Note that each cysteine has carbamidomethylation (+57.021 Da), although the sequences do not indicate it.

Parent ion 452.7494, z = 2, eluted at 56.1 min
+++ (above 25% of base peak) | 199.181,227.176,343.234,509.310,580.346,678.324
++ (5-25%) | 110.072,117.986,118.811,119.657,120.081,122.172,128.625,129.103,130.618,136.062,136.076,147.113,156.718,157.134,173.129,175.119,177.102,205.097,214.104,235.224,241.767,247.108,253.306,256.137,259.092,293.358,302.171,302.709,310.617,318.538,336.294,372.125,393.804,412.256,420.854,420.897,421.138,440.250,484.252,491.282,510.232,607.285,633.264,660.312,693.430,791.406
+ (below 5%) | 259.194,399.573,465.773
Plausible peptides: {"IIAPS(+79.97)PVK": "confident, 99%"}
Formula: C39H70N9O13P | Error: +1.3 ppm | Share of listed intensity explained: 58% | Backbone bonds with an ion: 6 of 7 | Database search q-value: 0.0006 | Protein: Band 4.1-like protein 4A (EPB41L4A, Q9HCS5) | Position in protein: 385-392 | Protein's organism: Homo sapiens | Order not fixed by the main ion series: P6-V7
Peak assignments: y1-H2O = 129.10, y1 = 147.11, a2 = 199.18, b2 = 227.18, y4-NH3(2+) = 247.11, y3 = 343.23, y4-H3PO4 = 412.26, y5-H3PO4 = 509.31, y4 = 510.23, y6-H3PO4 = 580.35, y5 = 607.29, y6-H2O = 660.31, y6 = 678.32, y7-H3PO4 = 693.43, y7 = 791.41

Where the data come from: The origin of the sample is Homo sapiens. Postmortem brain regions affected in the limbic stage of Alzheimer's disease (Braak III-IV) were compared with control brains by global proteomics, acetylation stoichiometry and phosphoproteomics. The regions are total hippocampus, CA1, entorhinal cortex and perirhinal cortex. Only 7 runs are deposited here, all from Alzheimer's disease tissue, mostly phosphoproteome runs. Experimental condition: material: brain tissue, hippocampal formation; clinical group: Alzheimer's disease (Braak stage III-IV); extract: Fe(III)-IMAC phosphopeptide enrichment. Digestion of the proteins employed trypsin. How were the spectra acquired? On Q Exactive HF, using HCD.